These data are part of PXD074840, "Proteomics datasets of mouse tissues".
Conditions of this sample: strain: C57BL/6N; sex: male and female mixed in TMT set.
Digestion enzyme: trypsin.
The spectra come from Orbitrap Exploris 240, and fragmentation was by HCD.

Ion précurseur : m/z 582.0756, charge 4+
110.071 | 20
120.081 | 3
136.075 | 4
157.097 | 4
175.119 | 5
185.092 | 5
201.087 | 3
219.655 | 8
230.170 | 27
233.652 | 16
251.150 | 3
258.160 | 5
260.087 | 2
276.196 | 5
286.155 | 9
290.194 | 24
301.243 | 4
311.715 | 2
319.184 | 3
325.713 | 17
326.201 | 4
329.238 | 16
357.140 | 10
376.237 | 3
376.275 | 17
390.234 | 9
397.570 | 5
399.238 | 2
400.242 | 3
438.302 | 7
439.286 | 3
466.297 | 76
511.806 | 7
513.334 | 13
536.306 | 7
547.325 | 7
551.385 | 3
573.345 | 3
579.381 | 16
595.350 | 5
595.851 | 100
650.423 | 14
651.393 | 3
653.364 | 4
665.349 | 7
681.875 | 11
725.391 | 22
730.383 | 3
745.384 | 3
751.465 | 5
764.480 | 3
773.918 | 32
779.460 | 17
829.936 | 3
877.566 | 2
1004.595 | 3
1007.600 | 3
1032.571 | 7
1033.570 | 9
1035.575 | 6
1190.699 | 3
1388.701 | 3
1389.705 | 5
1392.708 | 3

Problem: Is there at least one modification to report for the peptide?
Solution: Yes, the peptide bears a TMT 6/10/11-plex tag on the N-terminus, a TMT 6/10/11-plex tag on K12, carbamidomethylation on C14 and a TMT 6/10/11-plex tag on K15.

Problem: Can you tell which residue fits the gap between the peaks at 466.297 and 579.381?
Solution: Gap: 113.084 | Match: leucine or isoleucine (L/I) | Residue mass: 113.084

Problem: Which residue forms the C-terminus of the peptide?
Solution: Lysine (K)

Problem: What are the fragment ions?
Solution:
595.851: y6++
466.297: b2
773.918: y10++
230.170: cleaved tag
290.194: b3++
725.391: y9++
110.071: imm(H)
376.275: y1
779.460: b5
325.713: b4++
233.652: b2++
579.381: b3
329.238: b1
650.423: b4
681.875: y8++
357.140: internal-PSGD
390.234: b5++
665.349: y3
536.306: y2
511.806: y4++
547.325: y5++
438.302: a2
751.465: a5
185.092: internal-PS
397.570: y6+++
157.097: internal-PS-CO
301.243: a1
653.364: y7++
201.087: internal-AE
551.385: a3
251.150: internal-HL
1004.595: y4-H2O
1190.699: y6
260.087: internal-SGD

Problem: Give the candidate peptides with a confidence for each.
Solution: (tmt)-VHLAEPSGDPAK(tmt)EC(cam)K(tmt) - 0.99

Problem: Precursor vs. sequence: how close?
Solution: Compared with the calculated m/z (582.0765), the error amounts to -1.5 ppm.

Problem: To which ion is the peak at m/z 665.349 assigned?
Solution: The signal at m/z 665.349 corresponds to y3, namely the last 3 residues (ECK), charge 1+.

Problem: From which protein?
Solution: 14 kDa phosphohistidine phosphatase (Phpt1, Q9DAK9), residues 26 to 40.

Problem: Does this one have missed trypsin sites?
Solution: Yes, 1: after K12.